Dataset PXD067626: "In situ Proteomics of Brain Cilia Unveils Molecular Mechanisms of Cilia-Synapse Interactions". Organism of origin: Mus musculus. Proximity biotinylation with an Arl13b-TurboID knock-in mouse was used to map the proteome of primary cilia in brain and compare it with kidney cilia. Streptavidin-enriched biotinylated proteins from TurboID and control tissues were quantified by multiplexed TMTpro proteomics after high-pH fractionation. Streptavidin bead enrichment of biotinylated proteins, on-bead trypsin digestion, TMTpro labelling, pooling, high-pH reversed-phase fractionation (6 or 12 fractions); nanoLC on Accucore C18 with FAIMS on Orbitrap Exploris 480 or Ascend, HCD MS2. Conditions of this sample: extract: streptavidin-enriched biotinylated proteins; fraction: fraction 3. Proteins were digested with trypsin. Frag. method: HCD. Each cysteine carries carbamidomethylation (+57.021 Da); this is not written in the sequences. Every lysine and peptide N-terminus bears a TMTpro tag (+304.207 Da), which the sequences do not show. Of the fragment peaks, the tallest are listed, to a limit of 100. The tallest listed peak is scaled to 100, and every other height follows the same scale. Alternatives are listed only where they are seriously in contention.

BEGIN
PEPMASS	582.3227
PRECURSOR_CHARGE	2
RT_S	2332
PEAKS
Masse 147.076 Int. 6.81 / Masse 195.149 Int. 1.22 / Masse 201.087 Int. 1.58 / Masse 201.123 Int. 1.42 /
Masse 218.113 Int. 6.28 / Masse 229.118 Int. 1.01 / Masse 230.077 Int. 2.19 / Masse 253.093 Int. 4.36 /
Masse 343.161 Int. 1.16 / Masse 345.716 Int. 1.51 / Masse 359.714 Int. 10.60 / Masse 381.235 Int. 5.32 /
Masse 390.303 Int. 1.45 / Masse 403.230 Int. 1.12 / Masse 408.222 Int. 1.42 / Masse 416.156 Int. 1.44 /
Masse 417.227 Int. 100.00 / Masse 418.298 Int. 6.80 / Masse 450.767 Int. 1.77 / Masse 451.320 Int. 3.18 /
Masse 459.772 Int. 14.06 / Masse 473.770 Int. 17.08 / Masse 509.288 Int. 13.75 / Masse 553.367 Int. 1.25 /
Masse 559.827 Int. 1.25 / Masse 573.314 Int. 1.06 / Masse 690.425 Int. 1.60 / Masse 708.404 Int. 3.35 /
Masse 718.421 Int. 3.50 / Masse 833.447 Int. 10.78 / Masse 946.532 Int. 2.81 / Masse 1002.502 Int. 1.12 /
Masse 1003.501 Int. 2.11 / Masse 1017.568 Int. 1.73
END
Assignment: LYHDIAQ
Match confidence: good
Modified residues: only the fixed ones | Share of listed intensity explained: 79% | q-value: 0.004 | Protein: Eukaryotic translation initiation factor 3 subunit A (Eif3a, P23116) | Taxon: Mus musculus | Observed mass: 1162.631 Da | Cleavage: one end was not made by the enzyme
Fragment annotation:
147.076 → y1
201.087 → y2-NH3
201.123 → DI-CO internal
218.113 → y2
229.118 → DI internal
253.093 → HD internal
390.303 → a1
408.222 → b4-H2O^2
416.156 → YHD internal
417.227 → b4^2
418.298 → b1
473.770 → b5^2
509.288 → b6^2
553.367 → a2
573.314 → p-H2O^2
690.425 → a3
718.421 → b3
833.447 → b4
946.532 → b5
1017.568 → b6